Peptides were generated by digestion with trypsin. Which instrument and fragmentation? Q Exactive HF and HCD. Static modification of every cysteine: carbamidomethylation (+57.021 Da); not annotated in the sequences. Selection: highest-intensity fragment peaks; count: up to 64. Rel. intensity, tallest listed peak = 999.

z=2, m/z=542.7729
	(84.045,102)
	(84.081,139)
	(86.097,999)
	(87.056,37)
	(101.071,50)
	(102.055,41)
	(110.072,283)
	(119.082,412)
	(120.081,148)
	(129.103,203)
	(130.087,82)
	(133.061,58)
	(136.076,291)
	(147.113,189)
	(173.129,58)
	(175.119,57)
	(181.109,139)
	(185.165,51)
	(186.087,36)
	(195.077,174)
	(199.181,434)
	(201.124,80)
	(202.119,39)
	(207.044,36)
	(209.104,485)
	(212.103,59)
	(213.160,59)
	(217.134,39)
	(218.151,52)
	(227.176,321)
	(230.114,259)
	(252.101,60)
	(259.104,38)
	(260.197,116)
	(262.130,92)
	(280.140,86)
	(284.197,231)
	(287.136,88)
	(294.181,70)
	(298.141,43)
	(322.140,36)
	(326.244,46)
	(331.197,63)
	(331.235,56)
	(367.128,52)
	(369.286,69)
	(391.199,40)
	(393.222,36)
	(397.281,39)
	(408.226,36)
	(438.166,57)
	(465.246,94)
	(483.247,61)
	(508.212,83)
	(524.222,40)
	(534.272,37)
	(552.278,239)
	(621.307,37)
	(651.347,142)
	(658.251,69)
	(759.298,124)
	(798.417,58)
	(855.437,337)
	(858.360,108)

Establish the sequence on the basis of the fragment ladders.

Given a precursor m/z of 542.7729 and a charge of 2+, the neutral mass equals 1083.531 Da.

Stepping through the y ions from the C-terminus, beginning from water plus a proton (19.018):
y1 147.113: +128.095 = K
y2 294.181: +147.068 = F
y3 408.226: +114.045 = N
y4 465.246: +57.020 = G
y5 552.278: +87.032 = S
y6 651.347: +99.069 = V
y7 798.417: +147.070 = F
y8 855.437: +57.020 = G
Step from the last y ion to MH+: 229.10 = possibly Q + T

b ions read from the N-terminal end; the starting point is a proton (1.007):
b2 230.114: +229.107 = possibly Q + T
b3 287.136: +57.022 = G

Partial sequence: [gap 229.107]GFVSGNFK.

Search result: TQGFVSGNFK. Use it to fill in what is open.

TQ weighs 229.106, for the gap of 229.107.
Peptide mass: 1083.535 Da (calculated).

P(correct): 99%
Ions assigned:
855.437,y8
230.114,b2
552.278,y5
129.103,y1-H2O
147.113,y1
120.081,Imm-F
651.347,y6
84.081,Imm-K-NH3
84.045,Imm-Q-NH3
465.246,y4
287.136,b3
130.087,y1-NH3
294.181,y2
483.247,y9-H2O 2+
212.103,b2-H2O
798.417,y7
101.071,Imm-Q
391.199,y3-NH3
202.119,a2
259.104,internal-SGN
534.272,y5-H2O
87.056,Imm-N
408.226,y3